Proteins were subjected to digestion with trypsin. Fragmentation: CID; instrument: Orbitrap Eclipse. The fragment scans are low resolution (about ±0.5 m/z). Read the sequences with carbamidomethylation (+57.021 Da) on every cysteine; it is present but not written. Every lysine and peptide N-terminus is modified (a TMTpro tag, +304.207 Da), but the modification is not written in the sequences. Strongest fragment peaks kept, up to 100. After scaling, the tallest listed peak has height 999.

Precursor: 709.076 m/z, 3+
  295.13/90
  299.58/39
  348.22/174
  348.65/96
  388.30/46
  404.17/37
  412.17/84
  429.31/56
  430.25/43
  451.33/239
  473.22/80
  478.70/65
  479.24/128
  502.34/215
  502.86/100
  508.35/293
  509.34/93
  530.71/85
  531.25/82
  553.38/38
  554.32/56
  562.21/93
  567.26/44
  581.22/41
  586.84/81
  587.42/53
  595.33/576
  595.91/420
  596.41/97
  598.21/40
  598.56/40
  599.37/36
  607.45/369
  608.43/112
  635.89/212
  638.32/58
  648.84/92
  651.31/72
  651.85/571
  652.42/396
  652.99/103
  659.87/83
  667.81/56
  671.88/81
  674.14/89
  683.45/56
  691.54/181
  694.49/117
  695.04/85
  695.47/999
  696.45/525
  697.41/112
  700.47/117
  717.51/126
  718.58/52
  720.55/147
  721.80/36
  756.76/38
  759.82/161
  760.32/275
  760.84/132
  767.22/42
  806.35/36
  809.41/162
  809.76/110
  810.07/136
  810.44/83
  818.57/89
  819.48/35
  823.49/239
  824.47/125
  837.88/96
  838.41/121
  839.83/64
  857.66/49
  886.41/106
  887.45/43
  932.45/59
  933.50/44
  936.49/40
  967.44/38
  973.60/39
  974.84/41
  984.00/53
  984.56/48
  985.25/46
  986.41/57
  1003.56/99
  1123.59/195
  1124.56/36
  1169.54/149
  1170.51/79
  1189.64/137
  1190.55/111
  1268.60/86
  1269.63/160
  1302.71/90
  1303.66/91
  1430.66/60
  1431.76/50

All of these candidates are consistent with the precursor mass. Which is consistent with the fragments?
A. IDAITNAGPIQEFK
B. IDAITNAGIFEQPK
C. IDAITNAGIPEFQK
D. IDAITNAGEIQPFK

Answer: D

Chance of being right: 99%
Peak labels: 348.22: y3++ | 451.33: y1+ | 502.34: b7++ | 530.71: b8++ | 562.21: y7++ | 595.33: b9++ | 598.56: y2+ | 651.85: b10++ | 695.47: y3+ | 696.45: y3+ M+1 | 717.51: b4+ | 718.58: b4+ M+1 | 818.57: b5+ | 819.48: b5+ M+1 | 823.49: y4+ | 824.47: y4+ M+1 | 838.41: b13++ | 932.45: b6+ | 933.50: b6+ M+1 | 936.49: y5+ | 1003.56: b7+ | 1189.64: b9+ | 1190.55: b9+ M+1 | 1302.71: b10+ | 1303.66: b10+ M+1 | 1430.66: b11+ | 1431.76: b11+ M+1